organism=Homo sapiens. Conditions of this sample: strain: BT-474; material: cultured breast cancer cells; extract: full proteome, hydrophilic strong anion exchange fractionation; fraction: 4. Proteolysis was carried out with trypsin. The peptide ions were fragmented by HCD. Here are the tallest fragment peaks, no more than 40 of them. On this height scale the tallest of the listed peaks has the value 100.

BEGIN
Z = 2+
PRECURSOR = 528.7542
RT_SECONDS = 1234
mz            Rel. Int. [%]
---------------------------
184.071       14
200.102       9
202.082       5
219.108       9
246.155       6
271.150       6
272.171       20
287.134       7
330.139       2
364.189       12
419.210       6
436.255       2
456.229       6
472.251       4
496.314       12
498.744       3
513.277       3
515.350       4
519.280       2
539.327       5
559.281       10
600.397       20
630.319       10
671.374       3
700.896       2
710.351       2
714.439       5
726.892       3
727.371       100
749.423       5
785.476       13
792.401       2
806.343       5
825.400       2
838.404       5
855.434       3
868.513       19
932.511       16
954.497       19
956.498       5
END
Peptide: (carb)-SAQPASAEPR
P(correct): 0.99
Mods: carbamylation on the N-terminus; Molecular formula: C42H69N15O17; Theoretical neutral mass: 1055.4996 Da; Precursor mass error: -5.4 ppm; Bonds covered: 6 of 9; From protein: Talin-1 (TLN1, Q9Y490); Residues: 625-634; Measured neutral mass: 1055.494 Da; Stretches of unproven order: S1-A2, A7-E8, P9-R10
Marked peaks: 184.071 b2-H2O, 200.102 int AQ, 202.082 b2, 272.171 y2, 330.139 b3, 364.189 y7^2, 419.210 y8-H2O^2, 472.251 y4, 559.281 y5, 630.319 y6, 710.351 y7-NH3, 727.371 y7, 838.404 y8-NH3, 855.434 y8